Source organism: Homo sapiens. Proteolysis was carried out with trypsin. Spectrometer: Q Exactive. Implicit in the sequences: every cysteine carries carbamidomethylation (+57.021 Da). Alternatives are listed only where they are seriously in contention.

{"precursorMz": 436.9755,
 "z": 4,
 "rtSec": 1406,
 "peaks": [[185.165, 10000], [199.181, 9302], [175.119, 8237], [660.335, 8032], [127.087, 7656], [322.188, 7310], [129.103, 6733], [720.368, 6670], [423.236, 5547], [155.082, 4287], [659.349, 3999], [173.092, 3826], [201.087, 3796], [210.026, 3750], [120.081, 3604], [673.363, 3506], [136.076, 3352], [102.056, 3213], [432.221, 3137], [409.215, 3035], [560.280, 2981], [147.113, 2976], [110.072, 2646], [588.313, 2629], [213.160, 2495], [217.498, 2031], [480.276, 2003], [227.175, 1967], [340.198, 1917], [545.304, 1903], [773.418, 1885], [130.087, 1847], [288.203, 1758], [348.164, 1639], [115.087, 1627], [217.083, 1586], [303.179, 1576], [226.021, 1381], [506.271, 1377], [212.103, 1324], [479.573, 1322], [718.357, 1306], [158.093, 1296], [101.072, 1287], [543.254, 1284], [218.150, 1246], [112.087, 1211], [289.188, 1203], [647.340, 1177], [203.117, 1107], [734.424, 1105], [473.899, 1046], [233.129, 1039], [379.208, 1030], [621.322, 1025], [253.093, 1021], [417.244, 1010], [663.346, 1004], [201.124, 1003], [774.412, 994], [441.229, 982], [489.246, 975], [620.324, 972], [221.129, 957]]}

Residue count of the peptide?
Peptide length = 14 residues.

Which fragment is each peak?
a2 = 199.181; y1 = 175.119; y2 = 322.188; y3 = 423.236; F immonium = 120.081; H immonium = 110.072; b10++ = 588.313; b8++ = 480.276; b2 = 227.175; y4-CH4SO = 506.271; y1-NH3 = 158.093; Q immonium = 101.072; R-NH3 immonium = 112.087; y3-H2O++ = 203.117

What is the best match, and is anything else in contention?
  LLDHRVPQTDM[Oxidation]TFR | 99%

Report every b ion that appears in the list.
b2, b8 and b10.